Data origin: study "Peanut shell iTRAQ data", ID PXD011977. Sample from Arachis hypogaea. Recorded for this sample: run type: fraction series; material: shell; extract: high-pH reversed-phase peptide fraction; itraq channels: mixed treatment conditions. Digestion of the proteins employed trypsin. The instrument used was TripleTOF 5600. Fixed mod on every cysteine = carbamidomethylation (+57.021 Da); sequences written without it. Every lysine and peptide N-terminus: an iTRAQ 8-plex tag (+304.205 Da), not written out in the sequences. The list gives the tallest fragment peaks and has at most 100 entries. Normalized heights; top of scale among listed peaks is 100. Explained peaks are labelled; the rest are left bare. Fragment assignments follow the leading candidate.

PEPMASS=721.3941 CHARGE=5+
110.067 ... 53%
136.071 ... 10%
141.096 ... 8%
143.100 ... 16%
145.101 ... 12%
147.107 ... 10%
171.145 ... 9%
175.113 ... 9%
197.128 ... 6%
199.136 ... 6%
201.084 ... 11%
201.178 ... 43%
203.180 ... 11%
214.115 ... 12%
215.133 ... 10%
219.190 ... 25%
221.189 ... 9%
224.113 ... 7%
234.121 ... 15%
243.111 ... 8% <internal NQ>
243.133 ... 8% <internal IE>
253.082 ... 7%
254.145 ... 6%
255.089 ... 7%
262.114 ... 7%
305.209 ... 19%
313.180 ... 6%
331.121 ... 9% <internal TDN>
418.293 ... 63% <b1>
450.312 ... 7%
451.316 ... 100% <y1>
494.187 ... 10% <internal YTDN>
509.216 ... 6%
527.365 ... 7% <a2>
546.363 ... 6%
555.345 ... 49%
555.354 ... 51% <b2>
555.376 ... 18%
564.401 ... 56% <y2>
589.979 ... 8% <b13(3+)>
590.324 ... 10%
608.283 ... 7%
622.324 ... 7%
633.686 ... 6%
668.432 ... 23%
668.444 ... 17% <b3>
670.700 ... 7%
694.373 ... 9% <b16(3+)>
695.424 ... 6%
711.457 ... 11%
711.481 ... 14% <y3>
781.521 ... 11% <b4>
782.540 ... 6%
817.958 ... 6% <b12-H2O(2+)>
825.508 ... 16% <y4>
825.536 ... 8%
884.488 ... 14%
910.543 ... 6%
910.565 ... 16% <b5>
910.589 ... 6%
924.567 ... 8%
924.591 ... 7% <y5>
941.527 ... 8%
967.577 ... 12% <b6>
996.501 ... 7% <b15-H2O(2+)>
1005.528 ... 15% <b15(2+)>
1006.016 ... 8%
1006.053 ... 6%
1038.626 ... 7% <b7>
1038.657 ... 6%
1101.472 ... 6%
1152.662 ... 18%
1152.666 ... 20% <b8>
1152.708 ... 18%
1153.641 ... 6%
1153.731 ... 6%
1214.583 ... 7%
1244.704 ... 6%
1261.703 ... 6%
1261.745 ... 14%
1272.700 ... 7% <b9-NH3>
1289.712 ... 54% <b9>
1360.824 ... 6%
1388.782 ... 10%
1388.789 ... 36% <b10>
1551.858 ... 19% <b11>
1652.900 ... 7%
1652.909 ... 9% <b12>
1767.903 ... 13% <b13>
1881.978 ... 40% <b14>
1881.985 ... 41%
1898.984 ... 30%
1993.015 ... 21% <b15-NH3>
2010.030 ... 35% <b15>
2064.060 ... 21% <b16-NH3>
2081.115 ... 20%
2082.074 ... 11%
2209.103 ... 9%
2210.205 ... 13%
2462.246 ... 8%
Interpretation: LHIIEGANHVYTDNQAELASVVVNFIK (very strong, 99%)
Modifications: only the fixed ones | Elemental formula: C149[13C]14H260N42[15N]2O47 | Precursor error: -10.4 ppm | Backbone bonds with an ion: 21 of 26 | Measured neutral mass: 3601.934 Da | Stretches of unproven order: E17-V22